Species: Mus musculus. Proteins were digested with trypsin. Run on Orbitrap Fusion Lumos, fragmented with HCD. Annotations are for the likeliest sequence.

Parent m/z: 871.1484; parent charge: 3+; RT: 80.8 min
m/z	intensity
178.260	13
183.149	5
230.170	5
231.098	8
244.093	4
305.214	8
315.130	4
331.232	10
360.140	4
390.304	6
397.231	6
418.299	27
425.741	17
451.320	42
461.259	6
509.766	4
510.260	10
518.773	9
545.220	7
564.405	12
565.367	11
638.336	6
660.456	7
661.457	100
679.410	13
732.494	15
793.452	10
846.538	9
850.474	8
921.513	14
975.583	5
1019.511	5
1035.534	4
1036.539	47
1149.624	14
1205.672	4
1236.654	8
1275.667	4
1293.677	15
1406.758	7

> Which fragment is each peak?
| m/z | ion |
|---|---|
| 451.32 | y1 +K(tmtpro) |
| 564.41 | y2 +L |
| 661.46 | y3 +P |
| 331.23 | y3 2+ |
| 732.49 | y4 +A |
| 846.54 | y5 +N |
| 975.58 | y6 +E |
| 1205.67 | y8 +TE |
| 418.30 | b1 +(tmtpro)-I |
| 565.37 | b2 +F |
| 679.41 | b3 +N |
| 793.45 | b4 +N |
| 850.47 | b5 +G |
| 921.51 | b6 +A |
| 1036.54 | b7 +D |
| 1149.62 | b8 +L |
| 1236.65 | b9 +S |
| 1293.68 | b10 +G |
| 1406.76 | b11 +I |
| 1019.51 | b7-NH3 |
| 1275.67 | b10-H2O |
| 390.30 | a1 |
| 231.10 | internal TE |
| 244.09 | internal EN |
| 315.13 | internal ENA |
| 360.14 | internal TEE |
| 305.21 | intact tag |

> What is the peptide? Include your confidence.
{"(tmtpro)-IFNNGADLSGITEENAPLK(tmtpro)": "confident"}